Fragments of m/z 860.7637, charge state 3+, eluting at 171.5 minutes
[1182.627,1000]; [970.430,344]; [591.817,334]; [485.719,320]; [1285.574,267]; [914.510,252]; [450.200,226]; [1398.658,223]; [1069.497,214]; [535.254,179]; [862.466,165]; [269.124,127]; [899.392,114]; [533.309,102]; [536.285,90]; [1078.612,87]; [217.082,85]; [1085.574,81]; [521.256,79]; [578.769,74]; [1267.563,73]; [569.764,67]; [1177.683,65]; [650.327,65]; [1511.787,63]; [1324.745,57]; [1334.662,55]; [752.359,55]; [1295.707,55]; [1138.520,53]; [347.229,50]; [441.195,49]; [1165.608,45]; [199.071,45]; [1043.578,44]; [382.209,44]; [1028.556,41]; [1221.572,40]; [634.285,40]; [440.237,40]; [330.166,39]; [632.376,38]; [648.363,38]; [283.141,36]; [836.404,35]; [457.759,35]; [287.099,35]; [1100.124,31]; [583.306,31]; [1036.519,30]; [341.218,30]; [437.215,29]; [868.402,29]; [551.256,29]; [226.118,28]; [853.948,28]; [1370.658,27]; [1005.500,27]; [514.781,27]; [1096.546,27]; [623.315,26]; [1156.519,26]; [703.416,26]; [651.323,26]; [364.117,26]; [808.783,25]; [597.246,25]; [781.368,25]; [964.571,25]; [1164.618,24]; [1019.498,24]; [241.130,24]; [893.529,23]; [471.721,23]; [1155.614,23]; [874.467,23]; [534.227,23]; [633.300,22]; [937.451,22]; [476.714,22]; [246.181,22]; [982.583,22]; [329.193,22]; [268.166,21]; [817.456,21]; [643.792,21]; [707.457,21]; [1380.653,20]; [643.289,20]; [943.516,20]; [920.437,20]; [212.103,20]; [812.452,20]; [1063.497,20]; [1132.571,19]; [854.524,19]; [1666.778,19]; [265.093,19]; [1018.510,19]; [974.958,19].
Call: HGLEVSEM(ox)AVSELPGNPNAVWTVK 0.99
Modifications: oxidation on M8 | Elemental formula: C113H178N30O37S | Precursor mass error: +0.1 ppm | Intensity explained: 79% | Cleavages seen: 19 of 23 | Protein: Splicing factor 3B subunit 3 (Sf3b3, Q9W0M7) | Organism: Drosophila melanogaster | Observed mass: 2579.269 Da | Residues the ladder does not order: H1-E4, V23-K24
Assignments:
m/z 1182.627: y11
m/z 970.430: b9
m/z 591.817: y11²⁺
m/z 485.719: b9²⁺
m/z 1285.574: b12
m/z 914.510: y8
m/z 450.200: b8²⁺
m/z 1398.658: b13
m/z 1069.497: b10
m/z 535.254: b10²⁺
m/z 269.124: int PGN
m/z 899.392: b8
m/z 533.309: y4
m/z 536.285: b5
m/z 217.082: int SE
m/z 1085.574: y10
m/z 578.769: b11²⁺
m/z 1267.563: b12-H2O
m/z 569.764: b11-H2O²⁺
m/z 1511.787: y14
m/z 1334.662: b13-CH4SO
m/z 752.359: b7
m/z 1295.707: y12
m/z 1138.520: b11-H2O
m/z 347.229: y3
m/z 441.195: b8-H2O²⁺
m/z 1165.608: y11-NH3
m/z 199.071: int SE-H2O
m/z 382.209: int LPGN
m/z 1028.556: y9
m/z 1221.572: b12-CH4SO
m/z 634.285: b12-H2O²⁺
m/z 330.166: int SEL
m/z 632.376: y5
m/z 648.363: y12²⁺
m/z 283.141: int PNA
m/z 457.759: y8²⁺
m/z 583.306: y11-NH3²⁺
m/z 437.215: b4
m/z 551.256: int PGNPNA
m/z 1370.658: a13
m/z 1005.500: b10-CH4SO
m/z 514.781: y9²⁺
m/z 623.315: b6
m/z 703.416: y6
m/z 364.117: int SEM(ox)
m/z 1164.618: y11-H2O
m/z 476.714: b9-H2O²⁺
m/z 246.181: y2
m/z 268.166: int LPG
m/z 817.456: y7
m/z 643.792: b12²⁺ M+1
m/z 1380.653: b13-H2O
m/z 643.289: b12²⁺
m/z 212.103: int NP
m/z 1666.778: b16
m/z 974.958: b19²⁺

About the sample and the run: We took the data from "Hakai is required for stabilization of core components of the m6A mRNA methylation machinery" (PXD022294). Biological source: Drosophila melanogaster. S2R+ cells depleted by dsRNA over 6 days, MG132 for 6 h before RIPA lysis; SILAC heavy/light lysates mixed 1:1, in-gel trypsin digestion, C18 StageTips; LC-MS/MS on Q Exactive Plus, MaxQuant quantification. Proteins were digested with trypsin. These are HCD spectra acquired on Q Exactive Plus.